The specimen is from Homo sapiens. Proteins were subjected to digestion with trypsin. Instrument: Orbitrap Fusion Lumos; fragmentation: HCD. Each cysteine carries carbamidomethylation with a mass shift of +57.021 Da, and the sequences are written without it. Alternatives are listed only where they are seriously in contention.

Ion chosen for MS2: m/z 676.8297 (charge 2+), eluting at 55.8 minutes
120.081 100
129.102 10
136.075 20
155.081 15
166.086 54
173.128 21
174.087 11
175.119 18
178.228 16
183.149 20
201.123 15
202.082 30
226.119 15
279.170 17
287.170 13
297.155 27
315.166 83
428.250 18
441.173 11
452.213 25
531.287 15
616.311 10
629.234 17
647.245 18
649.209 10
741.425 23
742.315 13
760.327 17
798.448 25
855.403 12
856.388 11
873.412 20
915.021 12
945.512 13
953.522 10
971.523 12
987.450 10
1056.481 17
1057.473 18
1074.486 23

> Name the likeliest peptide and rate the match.
* NSLLGMEGANSIF (confidence 99%)

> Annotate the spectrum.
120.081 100 immonium F
129.102 10 ?
136.075 20 ?
155.081 15 ?
166.086 54 y(1)
173.128 21 int(SL-CO)
174.087 11 a(2)
175.119 18 ?
178.228 16 ?
183.149 20 ?
201.123 15 int(SL)
202.082 30 b(2)
226.119 15 ?
279.170 17 y(2)
287.170 13 a(3)
297.155 27 b(3)-H2O
315.166 83 b(3)
428.250 18 b(4)
441.173 11 ?
452.213 25 ?
531.287 15 ?
616.311 10 b(6)
629.234 17 ?
647.245 18 ?
649.209 10 ?
741.425 23 ?
742.315 13 ?
760.327 17 ?
798.448 25 ?
855.403 12 b(9)-H2O
856.388 11 b(9)-NH3
873.412 20 b(9)
915.021 12 ?
945.512 13 ?
953.522 10 ?
971.523 12 ?
987.450 10 b(10)
1056.481 17 b(11)-H2O
1057.473 18 ?
1074.486 23 b(11)